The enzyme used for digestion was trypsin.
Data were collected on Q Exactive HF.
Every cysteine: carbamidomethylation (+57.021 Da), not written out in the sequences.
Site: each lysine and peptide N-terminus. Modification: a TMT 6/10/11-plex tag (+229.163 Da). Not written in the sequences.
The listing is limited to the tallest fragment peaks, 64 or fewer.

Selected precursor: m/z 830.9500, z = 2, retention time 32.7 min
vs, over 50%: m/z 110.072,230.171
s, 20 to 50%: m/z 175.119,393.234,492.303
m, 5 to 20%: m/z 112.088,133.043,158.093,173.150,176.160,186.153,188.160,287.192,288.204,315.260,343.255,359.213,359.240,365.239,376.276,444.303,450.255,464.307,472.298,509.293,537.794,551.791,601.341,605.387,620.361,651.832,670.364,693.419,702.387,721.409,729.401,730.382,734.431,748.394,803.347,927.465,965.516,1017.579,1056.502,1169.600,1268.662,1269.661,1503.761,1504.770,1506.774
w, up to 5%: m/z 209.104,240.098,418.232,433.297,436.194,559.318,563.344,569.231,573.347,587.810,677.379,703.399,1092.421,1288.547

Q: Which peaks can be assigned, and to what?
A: 175.119 -> y1 +R, 359.240 -> y3 +LA, 559.318 -> y5 +AE, 927.465 -> y9, 1056.502 -> y10 +E, 1169.600 -> y11 +I, 1268.662 -> y12 +V, 393.234 -> b1 +Y, 492.303 -> b2 +V, 605.387 -> b3 +I, 734.431 -> b4 +E, 965.516 -> b7 +SSG, 551.791 -> b8++ +H, 651.832 -> b10++ +AE, 158.093 -> y1-NH3, 365.239 -> a1, 464.307 -> a2, 110.072 -> immonium H, 112.088 -> immonium R-NH3, 230.171 -> whole tag, 1269.661 -> y12 isotope

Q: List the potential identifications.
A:
* YVIESSGHAELAR (prob. 0.99)

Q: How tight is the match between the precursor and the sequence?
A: Calculated m/z: 830.9464; error: +4.3 ppm.